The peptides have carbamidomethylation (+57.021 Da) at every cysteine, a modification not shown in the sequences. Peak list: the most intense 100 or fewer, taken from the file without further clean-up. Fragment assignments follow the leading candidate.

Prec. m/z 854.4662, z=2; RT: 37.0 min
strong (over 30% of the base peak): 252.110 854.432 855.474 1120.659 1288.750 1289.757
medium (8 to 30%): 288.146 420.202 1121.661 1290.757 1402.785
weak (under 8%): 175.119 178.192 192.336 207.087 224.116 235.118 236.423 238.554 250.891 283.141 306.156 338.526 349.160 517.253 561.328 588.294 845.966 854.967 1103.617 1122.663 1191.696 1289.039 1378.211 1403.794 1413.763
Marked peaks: 175.119 (y1 +R); 1120.659 (y10); 1191.696 (y11 +A); 1288.750 (y12 +P); 1402.785 (y13 +N); 306.156 (b3 +APH); 420.202 (b4 +N); 517.253 (b5 +P); 588.294 (b6 +A); 1103.617 (y10-NH3); 288.146 (b3-H2O); 845.966 (p-NH3++); 224.116 (int(HN-CO)); 252.110 (int(HN)); 283.141 (int(NPA)); 1121.661 (y10 isotope); 1122.663 (y10 2nd isotope); 1289.757 (y12 isotope); 1290.757 (y12 2nd isotope); 1403.794 (y13 isotope)
Likeliest peptide: APHNPAPPTSTVIHIR
Estimated confidence: 0.90
Molecular formula: C76H122N24O21
Theoretical neutral mass: 1706.9216 Da
Precursor error: -2.2 ppm
Share of listed intensity explained: 58%
From protein: Interferon-induced transmembrane protein 3 (IFITM3, Q01628)
Taxon: Homo sapiens
Observed mass: 1706.918 Da
Termini: one end was not made by the enzyme
Order not shown by the fragments: A1-H3, P7-I15

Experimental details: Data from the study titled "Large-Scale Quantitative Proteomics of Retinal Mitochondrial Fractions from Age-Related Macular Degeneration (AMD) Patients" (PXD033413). organism=Homo sapiens. Experimental condition: material: retinal pigment epithelium, organelle-enriched fraction; clinical group: no AMD (Minnesota Grading System stage 1). Peptides were produced with trypsin as the protease. The experiment used Orbitrap Fusion Lumos as its mass spectrometer.